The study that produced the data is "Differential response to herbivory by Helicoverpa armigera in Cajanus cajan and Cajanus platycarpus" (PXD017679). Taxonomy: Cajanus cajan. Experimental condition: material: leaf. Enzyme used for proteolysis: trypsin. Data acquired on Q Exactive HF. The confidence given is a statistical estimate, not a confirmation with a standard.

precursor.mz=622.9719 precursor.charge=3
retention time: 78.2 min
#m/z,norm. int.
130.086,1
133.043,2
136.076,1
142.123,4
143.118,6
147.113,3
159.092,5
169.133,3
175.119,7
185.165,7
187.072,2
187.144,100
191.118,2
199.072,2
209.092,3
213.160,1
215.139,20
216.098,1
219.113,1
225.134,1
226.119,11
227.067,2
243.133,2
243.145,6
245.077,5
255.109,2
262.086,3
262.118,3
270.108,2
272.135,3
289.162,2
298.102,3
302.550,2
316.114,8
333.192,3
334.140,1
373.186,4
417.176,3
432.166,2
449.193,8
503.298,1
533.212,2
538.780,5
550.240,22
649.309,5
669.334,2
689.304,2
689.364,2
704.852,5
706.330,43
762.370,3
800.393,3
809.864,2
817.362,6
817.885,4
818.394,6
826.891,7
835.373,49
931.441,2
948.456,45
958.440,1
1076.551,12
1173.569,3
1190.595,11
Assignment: TLEDAFNKLEGVTC(cam)NR, 0.99
Molecular formula: C78H127N23O28S; Theoretical neutral mass: 1865.8942 Da; Precursor mass error: -0.2 ppm; Bonds covered: 14 of 15; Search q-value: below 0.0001; Protein match: Alanine aminotransferase 1 (KK1_034906, A0A151RM93); Measured neutral mass: 1865.894 Da
Peak annotations:
Imm-C(cam) 133.04
y1 175.12
int DA 187.07
a2 187.14
int AF-CO 191.12
b2 215.14
int AF 219.11
int ED-H2O 227.07
int LE 243.13
int NK 243.15
int ED 245.08
int TC(cam) 262.09
int FN 262.12
y2-NH3 272.14
y2 289.16
int EDA-H2O 298.10
int EDA 316.11
int DAF 334.14
y3-NH3 432.17
y3 449.19
int FNKL 503.30
y4-NH3 533.21
y9++ 538.78
y4 550.24
y5 649.31
y11++ 669.33
y6-NH3 689.30
y12++ 704.85
y6 706.33
y13++ 762.37
y7-H2O 817.36
y14-H2O++ 817.89
y14-H2O++ isotope 818.39
y14++ 826.89
y7 835.37
y8 948.46
y9 1076.55
y10-NH3 1173.57
y10 1190.60